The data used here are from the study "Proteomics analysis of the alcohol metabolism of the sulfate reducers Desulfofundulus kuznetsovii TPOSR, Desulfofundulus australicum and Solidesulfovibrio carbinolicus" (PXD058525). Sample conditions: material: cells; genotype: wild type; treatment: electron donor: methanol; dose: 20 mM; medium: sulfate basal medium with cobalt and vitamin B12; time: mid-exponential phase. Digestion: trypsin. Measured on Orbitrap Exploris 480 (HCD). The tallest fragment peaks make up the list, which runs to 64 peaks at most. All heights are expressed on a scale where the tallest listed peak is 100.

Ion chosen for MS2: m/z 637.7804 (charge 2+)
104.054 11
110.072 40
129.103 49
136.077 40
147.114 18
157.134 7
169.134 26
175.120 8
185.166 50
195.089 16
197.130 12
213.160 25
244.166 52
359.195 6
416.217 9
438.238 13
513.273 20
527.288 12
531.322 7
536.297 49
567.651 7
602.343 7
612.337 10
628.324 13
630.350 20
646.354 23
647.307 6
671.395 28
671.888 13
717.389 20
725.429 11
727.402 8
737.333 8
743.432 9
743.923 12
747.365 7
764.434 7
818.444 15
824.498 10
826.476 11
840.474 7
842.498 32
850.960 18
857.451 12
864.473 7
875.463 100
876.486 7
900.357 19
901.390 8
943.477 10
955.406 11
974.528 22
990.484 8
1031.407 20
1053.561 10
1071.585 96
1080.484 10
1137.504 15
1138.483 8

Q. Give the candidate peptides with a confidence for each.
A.
1) HGDLDSSMGMPK, probability 99%

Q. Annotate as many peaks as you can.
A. imm M 104.054, imm H 110.072, y(1)-H2O 129.103, y(1) 147.114, b(2) 195.089, y(2) 244.166, y(7) 737.333, b(9) 900.357, b(10) 1031.407, y(10) 1080.484, y(11) 1137.504
Probable second peptide in the scan: IVVDKSTVPVGTADEVRK, 3+, precursor 638.37. Ions: b(2) 213.160, y(5) 646.354, b(7) 743.432, y(7) 818.444, y(8) 875.463, y(9) 974.528, y(10) 1071.585